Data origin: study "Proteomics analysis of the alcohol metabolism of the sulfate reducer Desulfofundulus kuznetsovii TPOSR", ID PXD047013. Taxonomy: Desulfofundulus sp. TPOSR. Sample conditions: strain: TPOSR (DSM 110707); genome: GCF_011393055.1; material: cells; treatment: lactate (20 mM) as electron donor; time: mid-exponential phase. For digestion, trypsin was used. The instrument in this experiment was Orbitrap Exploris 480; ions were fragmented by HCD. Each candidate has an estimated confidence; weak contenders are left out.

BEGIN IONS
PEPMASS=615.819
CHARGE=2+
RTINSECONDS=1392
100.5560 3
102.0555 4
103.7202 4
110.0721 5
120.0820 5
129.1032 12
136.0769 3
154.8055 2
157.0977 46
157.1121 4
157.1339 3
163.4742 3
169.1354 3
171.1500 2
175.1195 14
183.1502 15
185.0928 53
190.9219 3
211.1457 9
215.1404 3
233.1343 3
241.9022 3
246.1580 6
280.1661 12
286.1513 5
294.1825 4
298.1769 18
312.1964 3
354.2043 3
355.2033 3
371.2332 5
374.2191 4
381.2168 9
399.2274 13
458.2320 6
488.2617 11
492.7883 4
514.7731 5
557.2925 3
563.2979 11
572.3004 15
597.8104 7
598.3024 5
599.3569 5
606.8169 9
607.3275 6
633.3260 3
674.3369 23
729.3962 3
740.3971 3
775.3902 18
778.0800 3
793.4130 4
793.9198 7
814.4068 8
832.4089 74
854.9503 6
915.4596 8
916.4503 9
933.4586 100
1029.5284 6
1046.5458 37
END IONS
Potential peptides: {"SPLTGTWNQAR": 0.99}
Modifications: none
Monoisotopic mass: 1229.6153 Da
Cleavages seen: 10 of 10
Order not shown by the fragments: none
Annotation:
mz,ion
157.0977,a2
175.1195,y1
183.1502,internal PL-CO
185.0928,b2
211.1457,internal PL
215.1404,internal LT
246.1580,y2
280.1661,b3-H2O
298.1769,b3
371.2332,a4
374.2191,y3
381.2168,b4-H2O
399.2274,b4
458.2320,y8-H2O^2
488.2617,y4
514.7731,y9-H2O^2
557.2925,b6
563.2979,y10-H2O^2
572.3004,y10^2
606.8169,parent-H2O^2
674.3369,y5
775.3902,y6
814.4068,y7-H2O
832.4089,y7
915.4596,y8-H2O
933.4586,y8
1029.5284,y9-NH3
1046.5458,y9